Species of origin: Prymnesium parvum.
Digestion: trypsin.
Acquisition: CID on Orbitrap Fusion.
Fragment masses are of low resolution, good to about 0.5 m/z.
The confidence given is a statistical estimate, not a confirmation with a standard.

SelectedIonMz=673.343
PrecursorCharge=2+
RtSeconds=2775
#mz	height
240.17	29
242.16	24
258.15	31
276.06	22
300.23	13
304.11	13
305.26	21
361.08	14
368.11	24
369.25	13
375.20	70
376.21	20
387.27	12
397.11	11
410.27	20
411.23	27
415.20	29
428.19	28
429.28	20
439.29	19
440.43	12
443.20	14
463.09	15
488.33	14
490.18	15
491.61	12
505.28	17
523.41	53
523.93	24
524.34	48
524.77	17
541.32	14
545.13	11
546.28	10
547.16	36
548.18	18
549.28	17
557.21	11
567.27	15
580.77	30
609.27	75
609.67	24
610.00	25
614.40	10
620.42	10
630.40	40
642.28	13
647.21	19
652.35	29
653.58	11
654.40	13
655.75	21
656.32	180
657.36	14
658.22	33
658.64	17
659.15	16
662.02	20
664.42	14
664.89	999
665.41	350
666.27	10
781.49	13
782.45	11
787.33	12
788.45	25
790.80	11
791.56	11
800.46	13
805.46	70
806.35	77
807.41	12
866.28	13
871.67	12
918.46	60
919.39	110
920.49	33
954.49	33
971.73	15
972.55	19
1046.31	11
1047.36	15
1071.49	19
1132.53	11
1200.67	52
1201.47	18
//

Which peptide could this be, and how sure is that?
1. EGLKLEEGDVEK, probability 99%

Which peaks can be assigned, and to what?
y2-H2O 258.15, y2 276.06, y3 375.20, y3 iso1 376.21, b4-NH3 411.23, b4 428.19, b5-H2O 523.41, y9++ 523.93, y5 547.16, b6-H2O 652.35, y6-H2O 658.22, y7 805.46, y8 918.46, b9-NH3 954.49

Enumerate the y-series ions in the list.
y2, y3, y5, y7, y8 and y9.

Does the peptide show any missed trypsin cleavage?
1: after K4.

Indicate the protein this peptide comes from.
Histidine kinase/HSP90-like ATPase domain-containing protein (AB1Y20_016656, A0AB34ICA3), residues 602 to 613.

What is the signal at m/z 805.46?
For m/z 805.46, the assignment is y7: the last 7 residues (EEGDVEK), charge 1+.